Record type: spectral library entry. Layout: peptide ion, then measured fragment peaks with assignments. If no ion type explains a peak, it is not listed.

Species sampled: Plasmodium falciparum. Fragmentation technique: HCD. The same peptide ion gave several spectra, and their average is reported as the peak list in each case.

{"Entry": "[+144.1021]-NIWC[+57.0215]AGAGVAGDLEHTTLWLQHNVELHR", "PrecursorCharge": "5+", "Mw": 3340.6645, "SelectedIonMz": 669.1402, "mz_values": [110.071,129.066,129.102,133.043,145.108,157.097,159.092,175.119,186.087,197.129,215.139,228.135,239.114,244.093,259.153,267.110,285.156,289.097,300.173,312.179,344.242,425.263,452.742,508.260,530.321,554.305,558.316,573.313,653.373,666.355,690.353,718.347,733.378,750.395,757.055,767.417,773.420,789.385,809.085,823.941,846.405,883.469,892.471,904.476,917.442,956.992,974.462,1013.539,1015.514,1032.536,1099.562,1126.569,1135.079,1145.621,1331.699], "intensity_values": [100,17,52,22,28,31,76,62,21,12,14,26,13,36,41,13,12,15,12,15,16,27,42,15,24,35,50,13,38,17,14,50,26,12,56,81,15,26,23,25,72,13,43,77,18,18,37,12,14,39,23,11,27,28,15], "annotation": ["imm(H)","int AG","int GV-CO","imm(C(cam))","intact tag","int GV","imm(W)","y1+","int GAG","int TL-H2O","int TL","int AGV","int HT","int AGD","b1+","int EH","int GAGV","int C[+57.0215]AG","int IW","y2+","a2+","y3+","y7++","y8-NH3++","a3+","y4+","b3+","y9++","y5+","y10++","a4+","b4+","y18+++","y6-NH3+","y19+++","y6+","y12++","b5+","y21+++","y13++","b6+","y14-H2O++","y14++","y7+","b7+","y15++","b8+","y16++","y8-NH3+","y8+","y18++","b10-H2O+","y19++","y9+","y10+"]}
P(correct): 99%

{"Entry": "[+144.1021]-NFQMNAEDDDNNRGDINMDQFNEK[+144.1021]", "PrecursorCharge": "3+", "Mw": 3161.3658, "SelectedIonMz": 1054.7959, "mz_values": [145.109,200.140,202.083,216.098,228.135,229.094,230.077,231.157,244.093,259.153,262.119,276.135,291.216,378.226,402.247,406.221,420.259,506.285,517.278,534.279,637.326,665.322,681.370,779.364,791.420,792.404,809.430,850.400,911.424,919.936,924.459,940.884,977.444,1034.961,1049.123,1094.475,1192.512], "intensity_values": [40,13,7,9,13,22,12,11,12,50,7,6,100,12,23,25,26,24,6,69,10,22,22,24,10,24,34,11,8,20,11,9,15,12,15,6,6], "annotation": ["intact tag","int IN-CO","int DN-CO","int DQ-CO","int IN","int NN","int DN","a1+","int DQ","b1+","int FN","int FQ","y1+","a2+","y2-H2O+","b2+","y2+","a3+","y3-NH3+","b3+","a4+","b4+","y4+","b5+","y5-H2O+","y5-NH3+","y5+","b6+","y14-NH3++","y14++","y6+","b15++","y15++","y16++","precursor-NH3+++","b8+","y19++"]}
P(correct): 99%

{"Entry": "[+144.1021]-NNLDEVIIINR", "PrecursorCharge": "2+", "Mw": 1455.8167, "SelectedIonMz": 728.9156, "mz_values": [102.055,145.109,158.093,175.120,199.182,200.140,201.124,227.177,228.135,229.120,231.159,245.078,259.154,272.137,289.164,342.205,344.147,345.203,373.198,385.222,402.248,457.234,458.287,486.286,515.334,584.289,628.417,719.915,720.410,829.421,838.521,856.530,942.508,954.536,971.558,1084.642,1181.661,1198.686], "intensity_values": [16,63,18,100,7,12,8,7,22,8,17,12,64,27,20,7,14,10,55,13,29,10,34,16,31,7,38,7,24,47,11,76,28,6,67,24,8,37], "annotation": ["imm(E)","intact tag","y1-NH3+","y1+","int II-CO","int NL-CO","int LD-CO","int II","int NL","int LD","a1+","int DE","b1+","y2-NH3+","y2+","int EVI","int DEV","a2+","b2+","y3-NH3+","y3+","int LDEV","a3+","b3+","y4+","b4-NH3+","y5+","precursor-H2O++","precursor-NH3++","b6+","y7-H2O+","y7+","b7+","y8-NH3+","y8+","y9+","y10-NH3+","y10+"]}
P(correct): 99%

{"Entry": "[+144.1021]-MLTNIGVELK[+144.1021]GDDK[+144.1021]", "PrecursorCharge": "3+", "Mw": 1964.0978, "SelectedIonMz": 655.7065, "mz_values": [145.109,248.156,270.182,276.151,285.156,291.216,311.172,329.183,389.237,406.244,425.749,472.273,482.292,490.284,521.272,558.341,560.282,578.293,586.318,596.350,604.328,624.859,681.401,717.411,738.423,774.435,780.443,788.947,789.449,845.489,850.492,963.576,1092.619,1248.710], "intensity_values": [85,17,4,30,3,100,6,8,10,36,8,12,17,6,4,4,7,27,7,4,28,14,7,8,5,13,3,5,6,3,9,5,5,10], "annotation": ["intact tag","a1+","int IGV","b1+","int NIG","y1+","int LTN-H2O","int LTN","b2+","y2+","y5++","b3-H2O+","y6++","b3+","y3+","int LK[+144.1021]GD","y4-H2O+","y4+","b4-H2O+","y8++","b4+","y9++","y10++","b5+","y11++","b6+","b12++","y12++","y12++ 13C","y13++","y5+","y6+","y7+","y9+"]}
P(correct): 99%